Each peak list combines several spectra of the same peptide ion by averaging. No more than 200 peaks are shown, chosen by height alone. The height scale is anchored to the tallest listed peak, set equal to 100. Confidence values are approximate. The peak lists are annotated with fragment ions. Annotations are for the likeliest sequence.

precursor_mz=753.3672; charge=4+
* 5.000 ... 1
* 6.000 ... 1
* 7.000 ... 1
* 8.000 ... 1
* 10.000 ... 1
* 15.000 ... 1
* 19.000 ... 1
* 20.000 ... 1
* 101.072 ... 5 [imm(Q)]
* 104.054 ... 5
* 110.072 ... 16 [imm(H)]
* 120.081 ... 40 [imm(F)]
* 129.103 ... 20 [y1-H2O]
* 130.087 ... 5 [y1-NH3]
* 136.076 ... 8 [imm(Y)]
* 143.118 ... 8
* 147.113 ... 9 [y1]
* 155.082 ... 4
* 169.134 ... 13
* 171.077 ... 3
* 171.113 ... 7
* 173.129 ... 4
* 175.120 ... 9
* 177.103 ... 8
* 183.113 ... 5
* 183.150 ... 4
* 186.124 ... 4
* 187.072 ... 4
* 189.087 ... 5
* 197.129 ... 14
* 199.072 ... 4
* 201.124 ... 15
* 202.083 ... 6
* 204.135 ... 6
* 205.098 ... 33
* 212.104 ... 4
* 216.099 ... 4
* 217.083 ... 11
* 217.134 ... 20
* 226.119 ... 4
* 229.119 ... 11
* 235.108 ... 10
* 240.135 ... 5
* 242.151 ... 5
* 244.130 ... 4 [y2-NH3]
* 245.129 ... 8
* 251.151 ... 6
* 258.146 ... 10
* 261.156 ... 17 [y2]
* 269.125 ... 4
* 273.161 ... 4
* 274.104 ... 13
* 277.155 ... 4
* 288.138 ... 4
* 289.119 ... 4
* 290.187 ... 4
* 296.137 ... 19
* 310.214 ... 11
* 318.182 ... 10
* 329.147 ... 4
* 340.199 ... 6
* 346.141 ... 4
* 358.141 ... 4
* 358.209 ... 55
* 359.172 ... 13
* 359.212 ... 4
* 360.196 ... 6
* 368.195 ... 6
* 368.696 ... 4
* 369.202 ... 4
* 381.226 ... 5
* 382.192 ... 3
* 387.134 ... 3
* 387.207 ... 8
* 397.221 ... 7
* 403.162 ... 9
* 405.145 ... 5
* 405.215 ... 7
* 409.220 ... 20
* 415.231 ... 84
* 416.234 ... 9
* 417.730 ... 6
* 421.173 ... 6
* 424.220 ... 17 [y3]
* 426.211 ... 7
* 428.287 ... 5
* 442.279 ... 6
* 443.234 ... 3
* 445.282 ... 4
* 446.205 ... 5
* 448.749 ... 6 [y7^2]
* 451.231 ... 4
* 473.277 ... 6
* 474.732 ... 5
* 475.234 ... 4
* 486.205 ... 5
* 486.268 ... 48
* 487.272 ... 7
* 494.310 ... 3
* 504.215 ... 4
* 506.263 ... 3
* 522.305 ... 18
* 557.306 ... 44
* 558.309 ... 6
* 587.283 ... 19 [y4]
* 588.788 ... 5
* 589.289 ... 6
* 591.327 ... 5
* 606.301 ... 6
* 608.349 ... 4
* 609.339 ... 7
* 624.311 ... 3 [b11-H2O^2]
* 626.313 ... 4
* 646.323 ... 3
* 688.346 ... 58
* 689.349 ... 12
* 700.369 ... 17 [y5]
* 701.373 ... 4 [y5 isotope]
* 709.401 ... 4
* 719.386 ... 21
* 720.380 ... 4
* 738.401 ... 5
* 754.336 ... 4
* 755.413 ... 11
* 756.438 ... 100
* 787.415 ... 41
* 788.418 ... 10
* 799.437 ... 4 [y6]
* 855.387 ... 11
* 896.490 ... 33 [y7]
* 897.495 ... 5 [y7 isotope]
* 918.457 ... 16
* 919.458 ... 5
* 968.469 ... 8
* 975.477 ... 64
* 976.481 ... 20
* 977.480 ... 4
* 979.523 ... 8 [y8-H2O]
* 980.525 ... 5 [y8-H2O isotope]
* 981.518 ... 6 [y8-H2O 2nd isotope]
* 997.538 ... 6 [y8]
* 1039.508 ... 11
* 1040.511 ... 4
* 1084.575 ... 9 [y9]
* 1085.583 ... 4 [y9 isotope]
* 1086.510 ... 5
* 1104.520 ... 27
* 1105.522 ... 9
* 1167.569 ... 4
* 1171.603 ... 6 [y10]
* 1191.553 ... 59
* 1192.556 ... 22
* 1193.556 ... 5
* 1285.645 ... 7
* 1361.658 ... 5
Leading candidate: YYSDSKTGHLLSQPFN[+0.9840]SSTPVLYYNK
Reliability: 0.60
Runners-up: YYSDSKTGHLLSQ[+0.9840]PFNSSTPVLYYNK 0.30
The doubt is over which residue is modified.
Protein: sn-glycerol-3-phosphate-binding periplasmic protein UgpB (ugpB, P0AG80)
Protein's organism: Escherichia coli

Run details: Material from Escherichia coli was analysed. Fragmented using HCD.